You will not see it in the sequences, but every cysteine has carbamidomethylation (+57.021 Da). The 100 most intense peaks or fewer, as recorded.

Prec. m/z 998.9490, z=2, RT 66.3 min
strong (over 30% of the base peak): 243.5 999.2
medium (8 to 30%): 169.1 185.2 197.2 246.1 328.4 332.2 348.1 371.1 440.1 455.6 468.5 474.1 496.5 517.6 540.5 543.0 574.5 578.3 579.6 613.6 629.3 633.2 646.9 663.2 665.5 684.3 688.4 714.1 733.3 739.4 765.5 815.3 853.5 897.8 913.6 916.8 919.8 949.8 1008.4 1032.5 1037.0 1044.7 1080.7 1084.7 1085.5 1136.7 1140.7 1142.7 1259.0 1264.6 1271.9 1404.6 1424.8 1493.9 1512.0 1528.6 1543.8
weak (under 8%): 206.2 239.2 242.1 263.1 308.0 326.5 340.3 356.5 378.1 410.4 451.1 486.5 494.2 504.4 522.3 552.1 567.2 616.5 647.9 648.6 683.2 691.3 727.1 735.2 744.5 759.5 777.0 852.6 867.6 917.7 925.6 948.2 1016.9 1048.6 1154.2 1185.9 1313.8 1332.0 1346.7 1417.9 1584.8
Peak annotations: 1084.7 -> y10+; 543.0 -> y10++; 1313.8 -> y13+; 1543.8 -> y15+; 197.2 -> b2+; 684.3 -> b7+; 169.1 -> a2+
Call: VPSGLDDGGDPAGYTEYAGR - 90%
Modified residues: none | Elemental formula: C85H125N23O33 | Calculated monoisotopic mass: 1995.8810 Da | Precursor error: +1.2 ppm | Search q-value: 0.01 | Neutral mass: 1995.883 Da | Order taken from the database: V1-P2, S3-L5, G8-D10, P11-R20

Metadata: Protein cleavage by trypsin. Fragmentation was done with HCD. The fragment scans are low resolution (about ±0.5 m/z).